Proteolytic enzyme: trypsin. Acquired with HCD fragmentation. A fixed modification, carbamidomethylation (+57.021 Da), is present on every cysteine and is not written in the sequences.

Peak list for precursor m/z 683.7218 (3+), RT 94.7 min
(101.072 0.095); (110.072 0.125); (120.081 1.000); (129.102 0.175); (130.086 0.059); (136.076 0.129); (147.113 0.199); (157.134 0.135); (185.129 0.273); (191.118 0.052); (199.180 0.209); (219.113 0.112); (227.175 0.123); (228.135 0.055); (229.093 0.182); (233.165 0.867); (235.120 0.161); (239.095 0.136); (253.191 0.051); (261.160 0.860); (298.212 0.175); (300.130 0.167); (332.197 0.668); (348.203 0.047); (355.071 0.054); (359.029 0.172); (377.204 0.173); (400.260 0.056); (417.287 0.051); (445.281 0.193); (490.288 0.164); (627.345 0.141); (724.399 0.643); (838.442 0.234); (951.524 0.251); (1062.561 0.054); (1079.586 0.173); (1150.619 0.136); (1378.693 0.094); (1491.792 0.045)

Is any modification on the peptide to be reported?
No, nothing to report.

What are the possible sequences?
LFALLLNNAQLNPHLTEK, 99%

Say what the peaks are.
- Q immonium, 101.072
- H immonium, 110.072
- F immonium, 120.081
- y1-18, 129.102
- y1-17, 130.086
- y1, 147.113
- int(AL-28), 157.134
- int(AL), 185.129
- int(FA-28), 191.118
- int(LL-28), 199.180
- int(FA), 219.113
- int(LL), 227.175
- int(LN), 228.135
- int(NN), 229.093
- a2, 233.165
- int(PH), 235.120
- b2, 261.160
- int(ALL), 298.212
- int(NNA), 300.130
- b3, 332.197
- int(PHL), 348.203
- y3, 377.204
- a4, 417.287
- b4, 445.281
- y4, 490.288
- y5, 627.345
- y6, 724.399
- y7, 838.442
- y8, 951.524
- y9-17, 1062.561
- y9, 1079.586
- y10, 1150.619
- y13, 1491.792

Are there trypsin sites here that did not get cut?
It has none.